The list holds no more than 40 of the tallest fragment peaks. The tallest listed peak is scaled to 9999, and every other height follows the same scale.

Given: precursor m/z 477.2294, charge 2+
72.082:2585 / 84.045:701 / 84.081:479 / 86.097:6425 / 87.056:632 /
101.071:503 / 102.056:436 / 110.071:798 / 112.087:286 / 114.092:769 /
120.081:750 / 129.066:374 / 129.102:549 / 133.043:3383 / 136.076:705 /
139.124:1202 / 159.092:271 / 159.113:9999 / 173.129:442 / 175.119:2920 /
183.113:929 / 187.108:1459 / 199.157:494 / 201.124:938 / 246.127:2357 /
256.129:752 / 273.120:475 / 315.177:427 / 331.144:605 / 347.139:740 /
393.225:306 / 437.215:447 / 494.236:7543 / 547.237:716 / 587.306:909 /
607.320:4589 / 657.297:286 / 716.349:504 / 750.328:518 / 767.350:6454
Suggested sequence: SVC(+57.02)LGFDR
Confidence: 99%
Close rivals: none
Modifications: carbamidomethylation on C3
Monoisotopic mass: 952.4437 Da
Intensity explained: 75%
Source protein: Acetyl-CoA acetyltransferase, cytosolic (A0A5K4F2Y1)
Species: Schistosoma mansoni
Order not shown by the fragments: S1-V2, F6-D7
Matched peaks: 175.119 y1 +R, 437.215 y3 +FD, 494.236 y4 +G, 607.320 y5 +L, 767.350 y6 +C(+57.02), 187.108 b2 +SV, 347.139 b3 +C(+57.02), 273.120 y2-17, 750.328 y6-17, 159.113 a2, 331.144 int(C(+57.02)LG), 72.082 immonium V, 86.097 immonium L/I, 112.087 immonium R-17, 120.081 immonium F, 133.043 immonium C(cam)

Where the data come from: The biological source of the sample is Schistosoma mansoni. Experimental condition: material: esophageal fragment; time: adult, 45 days after mouse infection. Proteolysis was carried out with trypsin.